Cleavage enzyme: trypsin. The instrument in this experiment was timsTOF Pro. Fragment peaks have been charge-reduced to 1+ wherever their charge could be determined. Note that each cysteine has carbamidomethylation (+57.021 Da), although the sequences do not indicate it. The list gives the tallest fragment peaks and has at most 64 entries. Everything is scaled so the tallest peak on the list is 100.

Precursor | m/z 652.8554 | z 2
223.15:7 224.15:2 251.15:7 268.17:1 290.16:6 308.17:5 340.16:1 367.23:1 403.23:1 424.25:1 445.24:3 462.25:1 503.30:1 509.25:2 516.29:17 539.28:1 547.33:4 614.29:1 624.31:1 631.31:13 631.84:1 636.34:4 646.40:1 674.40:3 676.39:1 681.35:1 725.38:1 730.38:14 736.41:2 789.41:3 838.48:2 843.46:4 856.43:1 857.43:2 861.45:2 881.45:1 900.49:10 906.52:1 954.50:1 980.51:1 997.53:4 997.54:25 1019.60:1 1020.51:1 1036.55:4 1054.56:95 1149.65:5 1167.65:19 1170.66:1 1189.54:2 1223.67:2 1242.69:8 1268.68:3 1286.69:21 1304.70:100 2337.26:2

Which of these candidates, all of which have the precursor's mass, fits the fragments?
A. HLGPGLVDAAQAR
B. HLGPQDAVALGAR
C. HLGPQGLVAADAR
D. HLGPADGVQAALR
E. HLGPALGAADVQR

A, HLGPGLVDAAQAR. Matched fragment ions of the b and y series: 14 for A, 6 for B, 6 for C, 7 for D and 6 for E.

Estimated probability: 0.99
Peak annotations: y_4 = 445.24 | y_5 = 516.29 | y_6 = 631.31 | y_7 = 730.38 | y_8 = 843.46 | y_9 = 900.49 | y_10 = 997.54 | y_11 = 1054.56 | y_12 = 1167.65 | b_2 = 251.15 | b_3 = 308.17 | b_5 = 462.25 | b_7 = 674.40 | b_8 = 789.41 | y_6-17 = 614.29 | y_10-17 = 980.51 | y_11-18 = 1036.55 | y_12-18 = 1149.65 | b_3-18 = 290.16 | a_2 = 223.15 | a_7 = 646.40 | p = 1304.70 | int. PGLV = 367.23